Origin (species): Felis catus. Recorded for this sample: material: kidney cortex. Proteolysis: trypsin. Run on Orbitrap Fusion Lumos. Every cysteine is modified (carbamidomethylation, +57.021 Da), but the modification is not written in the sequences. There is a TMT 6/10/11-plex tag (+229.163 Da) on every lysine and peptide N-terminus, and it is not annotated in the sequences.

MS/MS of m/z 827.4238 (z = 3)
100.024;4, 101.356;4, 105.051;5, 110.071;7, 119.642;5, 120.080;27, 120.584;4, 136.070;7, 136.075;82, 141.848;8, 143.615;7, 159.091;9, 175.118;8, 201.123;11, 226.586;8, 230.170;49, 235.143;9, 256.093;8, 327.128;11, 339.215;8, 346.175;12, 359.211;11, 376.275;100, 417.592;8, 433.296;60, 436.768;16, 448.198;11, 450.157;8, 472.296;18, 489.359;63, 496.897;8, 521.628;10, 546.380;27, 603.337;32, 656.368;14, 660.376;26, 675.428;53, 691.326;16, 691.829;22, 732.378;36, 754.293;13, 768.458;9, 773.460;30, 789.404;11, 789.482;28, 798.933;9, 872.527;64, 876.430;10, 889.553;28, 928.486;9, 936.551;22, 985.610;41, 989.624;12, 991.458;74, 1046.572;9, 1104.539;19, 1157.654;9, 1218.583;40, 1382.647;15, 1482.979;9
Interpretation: ELMEGSDLNYYFNWIK 99%
Mods: only the fixed ones
Formula: C110[13C]8H172N22[15N]2O32S
Intensity explained: 50%
Backbone bonds with an ion: 13 of 15
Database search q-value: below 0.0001
Species: Felis catus
Ions assigned: imm. F (120.080), imm. Y (136.075), imm. W (159.091), cleaved tag (230.170), b1 (359.211), y1 (376.275), int FNW (448.198), b2 (472.296), y2 (489.359), b3 (603.337), b4 (732.378), b5 (789.404), y4 (789.482), b6 (876.430), y5 (936.551), b7 (991.458), b8 (1104.539), b9 (1218.583)